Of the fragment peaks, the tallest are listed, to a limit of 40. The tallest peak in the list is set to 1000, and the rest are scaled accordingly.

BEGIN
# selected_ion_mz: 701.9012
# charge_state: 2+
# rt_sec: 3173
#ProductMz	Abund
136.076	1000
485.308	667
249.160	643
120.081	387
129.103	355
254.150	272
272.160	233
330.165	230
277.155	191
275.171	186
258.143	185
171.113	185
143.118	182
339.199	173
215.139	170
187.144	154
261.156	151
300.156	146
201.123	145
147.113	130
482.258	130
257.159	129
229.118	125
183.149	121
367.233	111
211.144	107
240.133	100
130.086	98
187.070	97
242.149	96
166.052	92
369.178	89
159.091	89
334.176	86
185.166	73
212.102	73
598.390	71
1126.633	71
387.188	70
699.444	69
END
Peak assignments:
* 136.076 = imm(Y)
* 485.308 = y4
* 249.160 = a2
* 129.103 = y1-H2O
* 277.155 = b2
* 275.171 = y2
* 258.143 = y2-NH3
* 171.113 = int(LG)
* 143.118 = int(LG-CO)
* 339.199 = int(PIQ)
* 215.139 = int(TL)
* 187.144 = int(TL-CO)
* 300.156 = int(LGE)
* 147.113 = y1
* 257.159 = y2-H2O
* 183.149 = int(LP-CO)
* 211.144 = int(LP)
* 130.086 = y1-NH3
* 187.070 = int(GE)
* 242.149 = int(LQ)
* 334.176 = b3
* 598.390 = y5
* 699.444 = y6
Top candidate: YLGELQTLPIQK 99%
Modified residues: none | Formula: C65H107N15O19 | Precursor error: +0.8 ppm | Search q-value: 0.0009

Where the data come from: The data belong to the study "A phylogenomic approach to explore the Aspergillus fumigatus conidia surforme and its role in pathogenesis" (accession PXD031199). Experimental condition: material: conidial surface peptides (trypsin shaving); medium: potato dextrose agar. The proteins had been digested by trypsin. The instrument was Q Exactive HF.